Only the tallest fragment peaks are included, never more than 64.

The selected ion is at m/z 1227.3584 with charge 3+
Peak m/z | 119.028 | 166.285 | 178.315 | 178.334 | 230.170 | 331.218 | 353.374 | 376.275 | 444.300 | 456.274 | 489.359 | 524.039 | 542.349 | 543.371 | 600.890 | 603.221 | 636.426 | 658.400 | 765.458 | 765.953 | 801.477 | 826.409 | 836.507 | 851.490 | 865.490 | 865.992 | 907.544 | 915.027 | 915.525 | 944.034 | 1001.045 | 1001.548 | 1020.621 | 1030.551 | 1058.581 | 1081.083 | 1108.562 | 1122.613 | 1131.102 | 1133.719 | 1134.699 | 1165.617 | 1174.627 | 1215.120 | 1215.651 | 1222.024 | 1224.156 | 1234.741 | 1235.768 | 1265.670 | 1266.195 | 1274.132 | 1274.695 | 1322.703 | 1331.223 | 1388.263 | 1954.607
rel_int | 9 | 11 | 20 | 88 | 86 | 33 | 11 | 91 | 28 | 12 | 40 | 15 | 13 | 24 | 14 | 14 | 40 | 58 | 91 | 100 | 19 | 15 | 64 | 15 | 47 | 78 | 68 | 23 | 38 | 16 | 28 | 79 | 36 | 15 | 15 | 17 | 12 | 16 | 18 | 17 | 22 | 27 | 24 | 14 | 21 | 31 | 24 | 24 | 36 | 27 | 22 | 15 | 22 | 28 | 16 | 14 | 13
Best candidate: (+229.16)-TLVDIAK(+229.16)SQDAEVGDGTTSVTLLAAEFLK(+229.16) 99%
Formula: C155[13C]12H278N35[15N]3O53
Calculated monoisotopic mass: 3679.0540 Da
Mass error: -0.2 ppm
Explained intensity: 53%
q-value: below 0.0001
Taxon: Homo sapiens
Observed mass: 3679.053 Da
Order not shown by the fragments: I5-E12, G14-D15, G16-V20
Explained peaks: 230.17: tag ion | 331.22: b1 | 376.28: y1 | 444.30: b2 | 489.36: y2 | 543.37: b3 | 636.43: y3 | 658.40: b4 | 765.46: y4 | 836.51: y5 | 865.49: b12²⁺ | 865.99: b12²⁺ iso1 | 907.54: y6 | 915.03: b13²⁺ | 915.53: b13²⁺ iso1 | 1001.05: b15²⁺ | 1020.62: y7 | 1133.72: y8 | 1165.62: b19-NH3²⁺ | 1234.74: y9 | 1265.67: b21-NH3²⁺

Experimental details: The material is from Homo sapiens. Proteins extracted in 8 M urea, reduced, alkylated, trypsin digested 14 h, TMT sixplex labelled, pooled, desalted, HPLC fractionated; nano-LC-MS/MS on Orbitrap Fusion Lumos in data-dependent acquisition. The sample: material: cultured cells. Proteolysis: trypsin. Instrument: Orbitrap Fusion Lumos, HCD.